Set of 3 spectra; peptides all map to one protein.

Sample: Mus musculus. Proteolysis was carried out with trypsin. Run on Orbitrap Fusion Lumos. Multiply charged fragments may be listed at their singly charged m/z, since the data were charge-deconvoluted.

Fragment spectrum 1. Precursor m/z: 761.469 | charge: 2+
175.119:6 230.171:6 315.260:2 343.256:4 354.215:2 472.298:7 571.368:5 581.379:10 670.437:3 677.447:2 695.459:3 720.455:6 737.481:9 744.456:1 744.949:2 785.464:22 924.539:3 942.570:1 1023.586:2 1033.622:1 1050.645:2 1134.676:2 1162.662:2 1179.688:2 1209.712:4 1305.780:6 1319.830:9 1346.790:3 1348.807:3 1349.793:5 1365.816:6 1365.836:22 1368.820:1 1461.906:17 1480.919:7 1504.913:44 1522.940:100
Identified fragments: 175.119 y1 | 230.171 tag ion | 315.260 a1 | 343.256 b1 | 354.215 y3-NH3 | 472.298 b2 | 571.368 b3 | 581.379 y5 | 670.437 b4 | 720.455 y6-NH3 | 737.481 y6 | 785.464 b5 | 924.539 b6-NH3 | 1033.622 y9-NH3 | 1050.645 y9 | 1134.676 b8-NH3 | 1162.662 y10-NH3 | 1179.688 y10
Top hit: (tmt)-LQ(deam)VVDRPLPVR [99%]

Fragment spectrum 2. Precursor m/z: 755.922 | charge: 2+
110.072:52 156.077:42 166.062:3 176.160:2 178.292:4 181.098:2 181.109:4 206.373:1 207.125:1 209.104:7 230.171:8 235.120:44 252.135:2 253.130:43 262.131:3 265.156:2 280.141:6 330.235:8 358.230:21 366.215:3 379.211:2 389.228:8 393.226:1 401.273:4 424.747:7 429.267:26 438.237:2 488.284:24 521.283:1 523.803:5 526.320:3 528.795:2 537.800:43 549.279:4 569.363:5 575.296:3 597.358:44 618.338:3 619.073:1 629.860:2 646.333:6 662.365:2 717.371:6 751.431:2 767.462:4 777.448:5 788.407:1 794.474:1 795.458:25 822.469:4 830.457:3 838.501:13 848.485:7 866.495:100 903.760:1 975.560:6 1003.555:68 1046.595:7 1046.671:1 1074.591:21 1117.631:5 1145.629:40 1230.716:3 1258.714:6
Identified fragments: 110.072 imm H | 156.077 y1 | 181.109 internal AH-CO | 209.104 internal AH | 230.171 tag ion | 235.120 y2-H2O | 253.130 y2 | 280.141 internal AHA | 330.235 a1 | 358.230 b1 | 366.215 y3 | 393.226 internal HAAL | 401.273 a2 | 429.267 b2 | 438.237 internal PAPTA | 526.320 b3 | 528.795 b9-H2O^2 | 537.800 b9^2 | 549.279 internal PTAHAA | 569.363 a4 | 575.296 internal PAPTAH | 597.358 b4 | 629.860 b11^2 | 767.462 a6 | 777.448 b6-H2O | 795.458 b6 | 838.501 a7 | 848.485 b7-H2O | 866.495 b7 | 975.560 a8 | 1003.555 b8 | 1046.595 a9 | 1074.591 b9 | 1117.631 a10 | 1145.629 b10 | 1230.716 a11 | 1258.714 b11
Top hit: (tmt)-QAPAPTAHAALPH [99%]

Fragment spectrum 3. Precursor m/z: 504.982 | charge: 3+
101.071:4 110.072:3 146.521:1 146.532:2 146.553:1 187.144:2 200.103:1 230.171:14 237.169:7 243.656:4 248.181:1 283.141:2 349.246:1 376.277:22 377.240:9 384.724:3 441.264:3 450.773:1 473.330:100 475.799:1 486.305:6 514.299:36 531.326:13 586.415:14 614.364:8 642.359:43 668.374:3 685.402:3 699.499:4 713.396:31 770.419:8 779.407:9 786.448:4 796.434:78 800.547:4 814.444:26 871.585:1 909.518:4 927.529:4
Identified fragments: 101.071 imm Q | 110.072 imm H | 200.103 internal QA | 230.171 tag ion | 237.169 y2^2 | 349.246 a1 | 376.277 y1 | 377.240 b1 | 473.330 y2 | 486.305 a2 | 514.299 b2 | 586.415 y3 | 614.364 a3 | 642.359 b3 | 685.402 a4 | 699.499 y4 | 713.396 b4 | 786.448 a5 | 796.434 b5-H2O | 800.547 y5 | 814.444 b5 | 871.585 y6 | 909.518 b6-H2O | 927.529 b6
Top hit: (tmt)-FHQATILPK(tmt) [99%]

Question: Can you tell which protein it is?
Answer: Fatty acid synthase (Fasn, P19096).